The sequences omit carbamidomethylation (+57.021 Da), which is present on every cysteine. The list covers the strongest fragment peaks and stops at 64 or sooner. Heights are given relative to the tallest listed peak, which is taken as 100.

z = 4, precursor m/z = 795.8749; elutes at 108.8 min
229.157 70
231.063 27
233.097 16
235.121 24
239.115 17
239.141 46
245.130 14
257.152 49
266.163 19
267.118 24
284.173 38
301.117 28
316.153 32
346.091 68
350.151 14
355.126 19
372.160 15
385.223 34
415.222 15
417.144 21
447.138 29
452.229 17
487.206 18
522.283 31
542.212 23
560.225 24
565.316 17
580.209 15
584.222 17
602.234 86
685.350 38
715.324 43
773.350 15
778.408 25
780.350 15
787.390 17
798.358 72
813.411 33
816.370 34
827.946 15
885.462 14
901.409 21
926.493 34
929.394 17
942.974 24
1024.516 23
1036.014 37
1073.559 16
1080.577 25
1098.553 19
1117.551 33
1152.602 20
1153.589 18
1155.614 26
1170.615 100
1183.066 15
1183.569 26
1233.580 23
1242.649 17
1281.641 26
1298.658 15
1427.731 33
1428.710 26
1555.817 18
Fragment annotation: y2+ = 284.173, y3+ = 385.223, y4+ = 522.283, y5+ = 685.350, y6+ = 813.411, y7+ = 926.493, y8+ = 1073.559, y9+ = 1170.615, y10+ = 1298.658, y11+ = 1427.731, y12+ = 1555.817, y12++ = 778.408, y13++ = 827.946, y14++ = 885.462, y15++ = 942.974, y16++ = 1036.014, y17++ = 1117.551, y18++ = 1183.066, y19++ = 1233.580, b2+ = 257.152, b4+ = 487.206, b5+ = 602.234, b6+ = 715.324, b7+ = 816.370, y2-H2O+ = 266.163, y9-H2O+ = 1152.602, y9-NH3+ = 1153.589, y10-NH3+ = 1281.641, b2-H2O+ = 239.141, b5-H2O+ = 584.222, b7-H2O+ = 798.358, b8-H2O+ = 929.394, a2+ = 229.157, int. DD = 231.063, int. TM = 233.097, int. HT = 239.115, int. PF = 245.130, int. DDD = 346.091, int. YW = 350.151, int. WDD = 417.144, int. TDDD = 447.138, int. YWDD = 580.209, y18++ M+1 = 1183.569
Match: [Acetyl]-ITDDDLTMYWDDVKEQPFLQYHTHK
Probability: 90%
Modifications: acetylation on the N-terminus; Matched intensity: 76%; Bond coverage: 21 of 24; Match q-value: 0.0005; Observed mass: 3179.470 Da; Order not shown by the fragments: I1-T2, H24-K25

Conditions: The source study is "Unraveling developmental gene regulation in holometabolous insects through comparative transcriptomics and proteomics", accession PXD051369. Sampled organism(s): Bombyx mori. Experimental condition: material: whole animal; time: egg, freshly laid (white); stage: egg. Cleaved with trypsin. Recorded with HCD fragmentation (instrument: Orbitrap Exploris 480).